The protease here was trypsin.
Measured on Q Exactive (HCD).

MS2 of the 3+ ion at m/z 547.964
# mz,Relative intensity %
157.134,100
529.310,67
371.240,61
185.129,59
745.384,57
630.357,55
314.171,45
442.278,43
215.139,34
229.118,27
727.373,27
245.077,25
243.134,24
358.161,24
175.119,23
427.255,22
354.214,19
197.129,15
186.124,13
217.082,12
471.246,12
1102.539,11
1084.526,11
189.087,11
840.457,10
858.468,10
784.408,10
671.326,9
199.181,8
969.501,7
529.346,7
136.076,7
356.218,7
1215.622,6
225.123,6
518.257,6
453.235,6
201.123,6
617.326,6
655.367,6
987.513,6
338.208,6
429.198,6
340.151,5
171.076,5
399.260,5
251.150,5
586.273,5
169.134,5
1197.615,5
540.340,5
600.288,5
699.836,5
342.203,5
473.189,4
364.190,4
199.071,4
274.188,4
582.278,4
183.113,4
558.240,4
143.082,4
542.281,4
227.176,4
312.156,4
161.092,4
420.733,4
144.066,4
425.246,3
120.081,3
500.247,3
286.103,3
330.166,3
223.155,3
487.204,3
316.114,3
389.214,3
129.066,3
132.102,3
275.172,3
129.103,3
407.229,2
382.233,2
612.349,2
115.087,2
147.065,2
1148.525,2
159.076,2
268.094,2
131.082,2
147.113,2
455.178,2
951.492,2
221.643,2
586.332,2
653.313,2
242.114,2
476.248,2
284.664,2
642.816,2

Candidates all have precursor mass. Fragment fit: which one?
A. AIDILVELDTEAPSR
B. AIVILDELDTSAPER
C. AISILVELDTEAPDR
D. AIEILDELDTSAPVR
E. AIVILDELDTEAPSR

Option D. b and y ions matched to peaks: 2 for A, 2 for B, 2 for C, 19 for D and 2 for E.

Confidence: very high, 99%
Annotated peaks:
- 131.082: int SA-CO
- 157.134: a2
- 159.076: int SA
- 161.092: int TS-CO
- 169.134: int PV-CO
- 171.076: int TS-H2O
- 175.119: y1
- 185.129: b2
- 186.124: y3²⁺
- 189.087: int TS
- 197.129: int PV
- 199.071: int DT-H2O
- 199.181: int IL-CO
- 201.123: int LD-CO
- 215.139: int IE-CO
- 217.082: int DT
- 221.643: y4²⁺
- 225.123: int IE-H2O
- 227.176: int IL
- 229.118: int LD
- 243.134: int IE
- 245.077: int DE
- 274.188: y2
- 312.156: int LDT-H2O
- 314.171: b3
- 330.166: int LDT
- 338.208: int IEI-H2O
- 340.151: int LDE-H2O
- 342.203: int ILD
- 354.214: y3-NH3
- 356.218: int IEI
- 358.161: int LDE
- 364.190: y7-H2O²⁺
- 371.240: y3
- 399.260: a4
- 420.733: y8-H2O²⁺
- 427.255: b4
- 442.278: y4
- 471.246: int EILD
- 473.189: int DELD
- 529.310: y5
- 540.340: b5
- 542.281: p-NH3³⁺
- 612.349: y6-H2O
- 630.357: y6
- 655.367: b6
- 727.373: y7-H2O
- 745.384: y7
- 784.408: b7
- 840.457: y8-H2O
- 858.468: y8
- 969.501: y9-H2O
- 987.513: y9
- 1084.526: y10-H2O
- 1102.539: y10
- 1197.615: y11-H2O
- 1215.622: y11